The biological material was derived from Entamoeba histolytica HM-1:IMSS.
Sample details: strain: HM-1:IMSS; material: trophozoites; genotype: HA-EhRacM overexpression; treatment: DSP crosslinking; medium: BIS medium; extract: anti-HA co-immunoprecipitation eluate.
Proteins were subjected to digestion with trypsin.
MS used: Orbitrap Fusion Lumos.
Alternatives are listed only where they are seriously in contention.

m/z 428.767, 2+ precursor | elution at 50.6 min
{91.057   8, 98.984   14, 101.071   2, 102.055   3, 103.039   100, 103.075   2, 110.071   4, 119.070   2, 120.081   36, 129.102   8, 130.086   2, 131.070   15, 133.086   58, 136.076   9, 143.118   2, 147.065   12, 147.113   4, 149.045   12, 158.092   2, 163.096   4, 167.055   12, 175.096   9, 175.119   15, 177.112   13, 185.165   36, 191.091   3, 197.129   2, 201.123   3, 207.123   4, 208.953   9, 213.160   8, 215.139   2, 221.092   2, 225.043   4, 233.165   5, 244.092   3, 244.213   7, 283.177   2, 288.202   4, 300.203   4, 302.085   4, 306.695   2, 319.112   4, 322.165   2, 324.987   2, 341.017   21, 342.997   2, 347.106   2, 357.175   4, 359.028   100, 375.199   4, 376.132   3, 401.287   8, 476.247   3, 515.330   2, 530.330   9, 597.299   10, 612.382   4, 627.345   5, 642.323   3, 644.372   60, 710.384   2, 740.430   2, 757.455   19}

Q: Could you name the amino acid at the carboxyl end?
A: R, arginine.

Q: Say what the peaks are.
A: y1+ 175.12, y2+ 288.20, y3+ 401.29, y4+ 530.33, y5+ 644.37, y6+ 757.46, b2+ 213.16, y1-NH3+ 158.09, y5-NH3+ 627.35, y6-NH3+ 740.43, a2+ 185.17, int. LNE 357.18, immonium E 102.06

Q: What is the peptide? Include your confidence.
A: VLNELIR - almost certain, 99%

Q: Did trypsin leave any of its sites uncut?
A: Zero missed sites.

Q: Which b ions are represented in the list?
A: b2.

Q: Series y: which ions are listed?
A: y1, y2, y3, y4, y5 and y6.